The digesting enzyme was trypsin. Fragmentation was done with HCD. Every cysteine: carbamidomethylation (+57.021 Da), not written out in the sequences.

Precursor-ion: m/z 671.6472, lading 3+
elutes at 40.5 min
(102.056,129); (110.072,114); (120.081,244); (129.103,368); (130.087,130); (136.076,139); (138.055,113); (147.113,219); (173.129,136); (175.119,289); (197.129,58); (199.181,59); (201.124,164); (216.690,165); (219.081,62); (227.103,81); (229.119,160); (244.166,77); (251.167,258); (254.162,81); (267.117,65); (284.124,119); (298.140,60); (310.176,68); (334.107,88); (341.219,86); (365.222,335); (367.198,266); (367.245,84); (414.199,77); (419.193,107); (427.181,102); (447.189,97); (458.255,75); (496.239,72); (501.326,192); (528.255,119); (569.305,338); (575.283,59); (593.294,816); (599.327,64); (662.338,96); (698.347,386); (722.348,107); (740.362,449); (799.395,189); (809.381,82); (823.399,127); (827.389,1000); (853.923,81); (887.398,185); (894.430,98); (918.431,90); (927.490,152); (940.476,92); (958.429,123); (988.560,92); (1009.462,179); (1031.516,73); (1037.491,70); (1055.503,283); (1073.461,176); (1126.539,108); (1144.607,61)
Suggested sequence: RPLSDEELDAM[Oxidation]FPEGYK
Estimated confidence: firm
Could also be: -
PTMs: oxidation on M11
Molecular formula: C88H133N21O31S
Calculated mass: 2011.9197 Da
Mass error: +0.0 ppm
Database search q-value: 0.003
Protein: Splicing factor 3B subunit 1 (SF3B1, O75533)
Protein's organism: Homo sapiens
Precursor neutral mass: 2011.920 Da
Termini: one end was not made by the enzyme
Order not fixed by the main ion series: R1-P2, S4-D5
Labelled peaks: 147.11: y1+ | 310.18: y2+ | 367.20: y3+ | 496.24: y4+ | 593.29: y5+ | 740.36: y6+ | 887.40: y7+ | 958.43: y8+ | 1073.46: y9+ | 254.16: b2+ | 367.25: b3+ | 569.31: b5+ | 698.35: b6+ | 827.39: b7+ | 414.20: b7++ | 940.48: b8+ | 1055.50: b9+ | 528.26: b9++ | 1126.54: b10+ | 129.10: y1-H2O+ | 130.09: y1-NH3+ | 575.28: y5-H2O+ | 722.35: y6-H2O+ | 823.40: y7-CH4SO+ | 1009.46: y9-CH4SO+ | 175.12: b3-H2O++ | 809.38: b7-H2O+ | 1037.49: b9-H2O+ | 799.40: a7+ | 173.13: int(LS-CO) | 201.12: int(LS) | 219.08: int(AM[Oxidation]) | 227.10: int(PE) | 229.12: int(LD) | 284.12: int(PEG) | 334.11: int(DAM[Oxidation]) | 447.19: int(LDAM[Oxidation]) | 102.06: imm(E) | 120.08: imm(F) | 136.08: imm(Y)